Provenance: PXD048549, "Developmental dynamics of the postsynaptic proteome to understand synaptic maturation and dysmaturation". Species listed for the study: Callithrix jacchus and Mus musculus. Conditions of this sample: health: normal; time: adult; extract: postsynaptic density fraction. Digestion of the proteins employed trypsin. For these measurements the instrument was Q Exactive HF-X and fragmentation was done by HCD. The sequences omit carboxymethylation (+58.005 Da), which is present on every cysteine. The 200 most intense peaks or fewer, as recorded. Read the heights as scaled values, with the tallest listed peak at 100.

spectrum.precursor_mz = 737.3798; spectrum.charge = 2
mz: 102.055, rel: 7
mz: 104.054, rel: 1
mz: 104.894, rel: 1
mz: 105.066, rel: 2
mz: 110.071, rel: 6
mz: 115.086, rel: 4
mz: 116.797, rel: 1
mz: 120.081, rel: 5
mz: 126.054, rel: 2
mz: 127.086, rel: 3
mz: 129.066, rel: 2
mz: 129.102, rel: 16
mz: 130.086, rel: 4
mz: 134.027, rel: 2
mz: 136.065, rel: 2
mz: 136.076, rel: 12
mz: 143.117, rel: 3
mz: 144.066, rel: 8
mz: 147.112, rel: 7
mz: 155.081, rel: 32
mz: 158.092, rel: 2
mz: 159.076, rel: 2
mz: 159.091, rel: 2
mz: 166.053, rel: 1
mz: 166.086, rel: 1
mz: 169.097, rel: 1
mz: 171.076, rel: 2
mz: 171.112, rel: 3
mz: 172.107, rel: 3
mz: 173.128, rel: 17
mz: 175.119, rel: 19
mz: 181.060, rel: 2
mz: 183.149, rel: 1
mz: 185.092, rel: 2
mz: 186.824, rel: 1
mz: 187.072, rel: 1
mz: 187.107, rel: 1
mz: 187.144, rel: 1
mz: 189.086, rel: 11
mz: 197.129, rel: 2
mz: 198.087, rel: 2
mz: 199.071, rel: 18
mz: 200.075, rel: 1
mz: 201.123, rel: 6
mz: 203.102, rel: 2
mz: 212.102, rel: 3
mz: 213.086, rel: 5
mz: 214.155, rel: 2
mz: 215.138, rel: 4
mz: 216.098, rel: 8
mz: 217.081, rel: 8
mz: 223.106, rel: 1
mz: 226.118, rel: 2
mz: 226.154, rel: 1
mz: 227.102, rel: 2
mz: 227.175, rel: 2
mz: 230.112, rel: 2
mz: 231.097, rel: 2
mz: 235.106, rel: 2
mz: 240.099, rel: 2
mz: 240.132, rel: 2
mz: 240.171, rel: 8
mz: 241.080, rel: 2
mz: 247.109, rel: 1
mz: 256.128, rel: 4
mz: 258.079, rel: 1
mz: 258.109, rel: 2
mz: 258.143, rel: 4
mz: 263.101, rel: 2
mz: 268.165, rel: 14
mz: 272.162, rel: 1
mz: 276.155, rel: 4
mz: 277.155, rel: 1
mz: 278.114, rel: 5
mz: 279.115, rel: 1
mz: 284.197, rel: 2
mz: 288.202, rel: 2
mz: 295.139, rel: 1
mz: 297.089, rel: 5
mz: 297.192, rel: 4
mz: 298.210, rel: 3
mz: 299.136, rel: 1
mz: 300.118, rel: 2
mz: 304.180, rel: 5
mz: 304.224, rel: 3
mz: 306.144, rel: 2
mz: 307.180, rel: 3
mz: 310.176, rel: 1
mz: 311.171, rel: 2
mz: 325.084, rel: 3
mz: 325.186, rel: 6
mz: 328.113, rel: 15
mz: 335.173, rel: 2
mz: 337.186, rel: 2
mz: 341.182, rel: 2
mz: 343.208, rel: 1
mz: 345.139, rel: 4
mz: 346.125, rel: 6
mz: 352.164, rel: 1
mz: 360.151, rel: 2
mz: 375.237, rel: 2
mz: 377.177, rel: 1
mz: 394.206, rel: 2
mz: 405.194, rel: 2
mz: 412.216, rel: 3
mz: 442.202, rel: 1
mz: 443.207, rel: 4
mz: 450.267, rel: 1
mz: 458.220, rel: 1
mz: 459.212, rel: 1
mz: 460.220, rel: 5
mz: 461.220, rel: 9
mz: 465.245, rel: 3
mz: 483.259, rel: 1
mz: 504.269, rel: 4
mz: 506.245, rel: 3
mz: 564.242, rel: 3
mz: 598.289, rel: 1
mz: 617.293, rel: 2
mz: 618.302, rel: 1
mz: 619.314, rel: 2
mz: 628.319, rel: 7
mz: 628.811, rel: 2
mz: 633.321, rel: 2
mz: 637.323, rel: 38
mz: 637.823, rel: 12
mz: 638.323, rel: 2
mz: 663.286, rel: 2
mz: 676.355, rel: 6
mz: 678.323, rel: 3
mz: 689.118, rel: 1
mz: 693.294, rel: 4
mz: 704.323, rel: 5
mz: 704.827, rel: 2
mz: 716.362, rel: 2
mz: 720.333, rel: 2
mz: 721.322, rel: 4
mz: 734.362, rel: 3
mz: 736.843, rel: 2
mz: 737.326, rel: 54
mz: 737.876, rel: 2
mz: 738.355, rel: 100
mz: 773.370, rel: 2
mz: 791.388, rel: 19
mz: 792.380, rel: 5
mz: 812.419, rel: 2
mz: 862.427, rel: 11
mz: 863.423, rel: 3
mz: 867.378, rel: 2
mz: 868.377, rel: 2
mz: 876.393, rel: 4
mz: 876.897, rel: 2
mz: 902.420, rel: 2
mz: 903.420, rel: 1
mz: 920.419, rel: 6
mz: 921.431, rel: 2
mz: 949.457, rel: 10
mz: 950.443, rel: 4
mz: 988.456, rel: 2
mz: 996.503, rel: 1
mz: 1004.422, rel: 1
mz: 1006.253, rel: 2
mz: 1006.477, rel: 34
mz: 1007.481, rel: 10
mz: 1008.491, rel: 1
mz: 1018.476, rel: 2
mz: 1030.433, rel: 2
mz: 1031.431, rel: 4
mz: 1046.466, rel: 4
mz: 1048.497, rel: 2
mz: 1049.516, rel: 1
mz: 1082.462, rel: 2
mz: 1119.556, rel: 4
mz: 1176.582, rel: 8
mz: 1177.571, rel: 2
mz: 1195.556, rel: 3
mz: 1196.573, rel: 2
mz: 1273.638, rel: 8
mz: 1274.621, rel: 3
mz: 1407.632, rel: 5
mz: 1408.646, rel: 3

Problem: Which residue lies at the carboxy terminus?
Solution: Arginine (R)

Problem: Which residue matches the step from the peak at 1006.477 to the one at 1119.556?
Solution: Observed 113.079, residue mass 113.084, matched to leucine or isoleucine (L/I).

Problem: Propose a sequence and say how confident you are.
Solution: SIPGIGSAGTEESLR, confident, 99%

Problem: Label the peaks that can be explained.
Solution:
102.06,imm(E)
158.09,y1-NH3
173.13,a2
175.12,y1
198.09,int. GSA-H2O
201.12,b2
212.10,int. AGT-H2O
216.10,int. GSA
230.11,int. AGT
240.13,int. IGS-H2O
258.14,int. IGS
268.17,int. IPG
288.20,y2
325.19,int. PGIG
328.11,int. EES-H2O
337.19,b4-H2O
346.13,int. EES
375.24,y3
412.22,int. PGIGS
450.27,b5-H2O
483.26,int. PGIGSA
628.32,y13-H2O^2
628.81,y13-NH3^2
633.32,y5
637.32,y13^2
637.82,y13^2 isotope
638.32,y13^2 2nd isotope
716.36,y6-H2O
734.36,y6
773.37,y7-H2O
791.39,y7
862.43,y8
863.42,y8 isotope
949.46,y9
988.46,y10-H2O
1006.48,y10
1007.48,y10 isotope
1008.49,y10 2nd isotope
1119.56,y11
1176.58,y12
1273.64,y13

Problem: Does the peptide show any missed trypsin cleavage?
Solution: No missed cleavages.

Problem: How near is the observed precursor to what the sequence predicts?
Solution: Theoretical m/z = 737.3808, thus error = -1.4 ppm.

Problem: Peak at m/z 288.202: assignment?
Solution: That peak, m/z 288.202, is y2: the last 2 residues (LR), charge 1+.